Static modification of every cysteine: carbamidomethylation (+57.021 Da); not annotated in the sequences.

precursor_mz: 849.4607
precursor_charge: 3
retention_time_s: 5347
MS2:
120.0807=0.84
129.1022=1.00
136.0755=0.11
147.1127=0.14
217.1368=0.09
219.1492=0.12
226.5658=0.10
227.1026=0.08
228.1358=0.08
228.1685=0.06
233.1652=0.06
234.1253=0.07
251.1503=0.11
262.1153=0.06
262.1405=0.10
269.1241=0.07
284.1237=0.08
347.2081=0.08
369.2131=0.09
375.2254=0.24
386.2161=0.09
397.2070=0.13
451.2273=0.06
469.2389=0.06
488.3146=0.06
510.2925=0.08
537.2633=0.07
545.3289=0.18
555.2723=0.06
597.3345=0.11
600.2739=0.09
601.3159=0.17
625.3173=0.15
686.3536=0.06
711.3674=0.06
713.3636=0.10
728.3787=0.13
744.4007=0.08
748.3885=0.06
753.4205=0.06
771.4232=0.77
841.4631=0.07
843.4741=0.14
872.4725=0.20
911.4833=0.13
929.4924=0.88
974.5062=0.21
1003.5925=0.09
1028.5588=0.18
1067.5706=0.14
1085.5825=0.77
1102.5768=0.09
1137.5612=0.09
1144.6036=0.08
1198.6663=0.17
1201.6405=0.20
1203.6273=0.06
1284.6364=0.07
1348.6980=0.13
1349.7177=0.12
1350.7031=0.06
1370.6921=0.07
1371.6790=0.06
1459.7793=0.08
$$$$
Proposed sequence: FVKPGNTVMIGGFLGVGTPEGIIDK
Est. probability: 0.99
Mods: none
Formula: C117H188N28O33S
Calculated monoisotopic mass: 2545.3614 Da
Mass error: -0.5 ppm
Intensity explained: 77%
Cleavages seen: 17 of 24
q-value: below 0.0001
Protein match: 3-oxoacid CoA-transferase, A subunit (Ferpe_0536, H9UAY1)
Residues: 12-36
Organism: Fervidobacterium pennivorans
Measured neutral mass: 2545.360 Da
Specificity: one end was not made by the enzyme
Stretches of unproven order: F1-T7, P19-E20
Peak labels:
ion	m/z
F immonium	120.08
y1-H2O	129.10
y1	147.11
a2	219.15
internal PE	227.10
b4-NH3++	228.14
internal VK	228.17
y2	262.14
internal PGN	269.12
internal PEG	284.12
y3	375.23
y7++	386.22
internal PEGI	397.21
internal PGNTV	469.24
y4	488.31
internal PEGII	510.29
y5	545.33
b12++	601.32
internal PEGIID	625.32
b7	744.40
y7-H2O	753.42
y7	771.42
b8	843.47
y8	872.47
y9-H2O	911.48
y9	929.49
b9	974.51
y10	1028.56
y11-H2O	1067.57
y11	1085.58
b11	1144.60
y12	1198.67
b12	1201.64
b13	1348.70
y15	1459.78

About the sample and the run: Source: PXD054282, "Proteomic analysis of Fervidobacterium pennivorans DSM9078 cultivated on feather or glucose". Origin (species): Fervidobacterium pennivorans DSM 9078. Experimental condition: strain: DSM 9078; genome: CP003260. Proteins were cut into peptides with trypsin. What were the spectra measured on? Orbitrap Exploris 480.